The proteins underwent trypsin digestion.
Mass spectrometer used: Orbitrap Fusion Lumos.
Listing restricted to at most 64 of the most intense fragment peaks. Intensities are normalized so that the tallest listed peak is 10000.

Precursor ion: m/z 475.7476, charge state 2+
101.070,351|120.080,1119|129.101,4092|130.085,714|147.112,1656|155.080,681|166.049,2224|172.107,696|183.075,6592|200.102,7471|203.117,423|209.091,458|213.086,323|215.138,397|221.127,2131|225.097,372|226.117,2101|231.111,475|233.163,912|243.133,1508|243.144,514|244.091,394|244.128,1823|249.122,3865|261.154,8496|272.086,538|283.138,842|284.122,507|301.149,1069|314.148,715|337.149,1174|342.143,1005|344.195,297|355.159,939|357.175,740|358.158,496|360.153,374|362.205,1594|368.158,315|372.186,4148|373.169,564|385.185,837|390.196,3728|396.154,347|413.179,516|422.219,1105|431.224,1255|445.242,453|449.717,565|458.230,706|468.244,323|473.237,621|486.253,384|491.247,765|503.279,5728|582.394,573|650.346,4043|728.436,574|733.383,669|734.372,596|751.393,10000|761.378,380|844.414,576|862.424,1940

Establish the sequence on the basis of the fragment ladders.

Precursor at m/z 475.7476 and 2+, hence neutral mass 949.481 Da.

The y-ion series, read from the C-terminus, with a start of 19.018 (water plus a proton):
y1 147.112: +128.094 = K
y2 261.154: +114.042 = N
y3 390.196: +129.042 = E
y4 503.279: +113.083 = L/I
y5 650.346: +147.067 = F
y6 751.393: +101.047 = T
Last y ion to MH+: 199.09 = a gap, perhaps A + Q

With a proton (1.007) as the starting point, the b ladder from the N-terminus reads:
b2 200.102: +199.095 = a gap, perhaps A + Q
b3 301.149: +101.047 = T

That gives {199.095}TFLENK; these steps do not settle the rest. Leu and Ile weigh the same, so both are written L.

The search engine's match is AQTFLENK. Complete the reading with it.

- AQ: calculated 199.096, observed 199.095
Whole peptide: calculated 949.487 Da, measured 949.481.

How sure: 0.99
Fragment annotation: 101.070 [imm(Q)] | 120.080 [imm(F)] | 129.101 [y(1)-H2O] | 130.085 [y(1)-NH3] | 147.112 [y(1)] | 172.107 [a(2)] | 183.075 [b(2)-NH3] | 200.102 [b(2)] | 215.138 [internal LE-CO] | 221.127 [internal TF-CO] | 231.111 [internal TF-H2O] | 243.133 [internal LE] | 243.144 [y(2)-H2O] | 244.091 [internal EN] | 244.128 [y(2)-NH3] | 249.122 [internal TF] | 261.154 [y(2)] | 283.138 [b(3)-H2O] | 284.122 [b(3)-NH3] | 301.149 [b(3)] | 344.195 [internal TFL-H2O] | 357.175 [internal LEN] | 362.205 [internal TFL] | 372.186 [y(3)-H2O] | 373.169 [y(3)-NH3] | 390.196 [y(3)] | 431.224 [y(7)-H2O++] | 486.253 [y(4)-NH3] | 491.247 [internal TFLE] | 503.279 [y(4)] | 650.346 [y(5)] | 733.383 [y(6)-H2O] | 734.372 [y(6)-NH3] | 751.393 [y(6)] | 862.424 [y(7)-NH3]